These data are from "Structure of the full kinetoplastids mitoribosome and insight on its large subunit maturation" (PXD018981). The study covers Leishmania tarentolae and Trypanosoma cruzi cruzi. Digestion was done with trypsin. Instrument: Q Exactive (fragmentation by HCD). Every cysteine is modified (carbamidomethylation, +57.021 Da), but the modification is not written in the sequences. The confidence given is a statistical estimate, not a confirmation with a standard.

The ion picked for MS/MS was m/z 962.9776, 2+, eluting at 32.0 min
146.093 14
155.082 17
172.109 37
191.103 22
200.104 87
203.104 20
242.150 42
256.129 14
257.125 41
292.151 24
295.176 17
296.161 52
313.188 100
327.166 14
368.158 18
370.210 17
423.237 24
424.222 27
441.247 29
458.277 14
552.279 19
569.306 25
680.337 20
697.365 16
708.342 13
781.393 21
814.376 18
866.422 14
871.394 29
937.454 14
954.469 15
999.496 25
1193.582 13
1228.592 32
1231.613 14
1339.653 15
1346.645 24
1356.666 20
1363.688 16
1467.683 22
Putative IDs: {"QALQQQTQKGHDGAAATTA": "confident"}
Modified residues: none
Molecular formula: C78H129N27O30
Monoisotopic mass: 1923.9399 Da
Bond coverage: 11 of 18
Taxon: Leishmania tarentolae
Measured neutral mass: 1923.941 Da
Stretches of unproven order: Q1-A2, T7-Q8, H11-D12, G13-A16, T18-A19
Peak annotations: 313.188 b3; 200.104 b2; 296.161 b3-NH3; 242.150 internal LQ; 257.125 internal QQ; 172.109 a2; 1228.592 y13; 441.247 b4; 871.394 y10; 424.222 b4-NH3; 569.306 b5; 999.496 y11; 292.151 y3; 423.237 b4-H2O; 1346.645 b12-NH3; 1467.683 y15-NH3; 191.103 y2; 781.393 b7-NH3; 1356.666 y14; 680.337 b6-NH3; 203.104 internal TT; 552.279 b5-NH3; 814.376 y9; 370.210 internal LQQ; 295.176 b3-H2O; 697.365 b6; 1363.688 b12; 954.469 p-NH3(2+); 1231.613 b11-NH3